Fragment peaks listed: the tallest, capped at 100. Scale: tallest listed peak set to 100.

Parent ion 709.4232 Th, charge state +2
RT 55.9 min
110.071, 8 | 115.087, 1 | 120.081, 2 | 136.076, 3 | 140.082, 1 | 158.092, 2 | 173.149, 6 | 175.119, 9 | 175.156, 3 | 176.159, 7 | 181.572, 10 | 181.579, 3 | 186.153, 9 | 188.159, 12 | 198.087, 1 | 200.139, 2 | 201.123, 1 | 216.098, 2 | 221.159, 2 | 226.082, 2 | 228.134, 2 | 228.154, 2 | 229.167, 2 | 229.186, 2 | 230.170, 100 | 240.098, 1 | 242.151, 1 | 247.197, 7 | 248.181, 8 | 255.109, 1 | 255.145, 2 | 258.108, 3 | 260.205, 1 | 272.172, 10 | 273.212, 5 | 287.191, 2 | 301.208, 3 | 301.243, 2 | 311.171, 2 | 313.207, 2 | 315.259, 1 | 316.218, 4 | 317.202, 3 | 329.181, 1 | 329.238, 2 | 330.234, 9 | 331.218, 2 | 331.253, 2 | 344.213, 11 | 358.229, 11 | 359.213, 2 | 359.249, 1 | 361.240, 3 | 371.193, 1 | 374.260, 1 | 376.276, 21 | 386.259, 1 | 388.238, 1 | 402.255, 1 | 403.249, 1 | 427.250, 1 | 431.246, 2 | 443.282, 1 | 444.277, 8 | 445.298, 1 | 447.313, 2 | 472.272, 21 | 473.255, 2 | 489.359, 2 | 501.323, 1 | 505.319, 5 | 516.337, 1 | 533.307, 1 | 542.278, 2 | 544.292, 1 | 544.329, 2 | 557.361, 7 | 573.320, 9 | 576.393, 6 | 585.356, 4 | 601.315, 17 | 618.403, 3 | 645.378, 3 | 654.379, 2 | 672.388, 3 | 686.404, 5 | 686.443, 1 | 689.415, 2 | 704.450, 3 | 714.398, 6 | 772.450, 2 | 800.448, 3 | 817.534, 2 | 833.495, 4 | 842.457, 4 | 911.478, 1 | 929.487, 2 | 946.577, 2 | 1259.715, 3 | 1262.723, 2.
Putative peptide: (+229.16)-NQEIQSLK(+229.16) - firm
Molecular formula: C56[13C]8H110N14[15N]2O19
Theoretical neutral mass: 1416.8342 Da
Explained intensity: 48%
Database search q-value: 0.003
Stretches of unproven order: none
Assignments:
376.276 y1+ +K(+229.16)
489.359 y2+ +L
576.393 y3+ +S
704.450 y4+ +Q
817.534 y5+ +I
946.577 y6+ +E
344.213 b1+ +(+229.16)-N
472.272 b2+ +Q
601.315 b3+ +E
714.398 b4+ +I
842.457 b5+ +Q
929.487 b6+ +S
359.249 y1-NH3+
686.443 y4-H2O+
911.478 b6-H2O+
316.218 a1+
444.277 a2+
573.320 a3+
686.404 a4+
311.171 int IQS-H2O
329.181 int IQS
371.193 int QEI
230.170 intact tag

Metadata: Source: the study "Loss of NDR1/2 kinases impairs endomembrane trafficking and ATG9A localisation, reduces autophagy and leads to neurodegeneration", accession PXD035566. The biological source of the sample is Mus musculus. Enzymatic digestion was performed using trypsin. Fragmentation by HCD; spectra measured on Orbitrap Eclipse.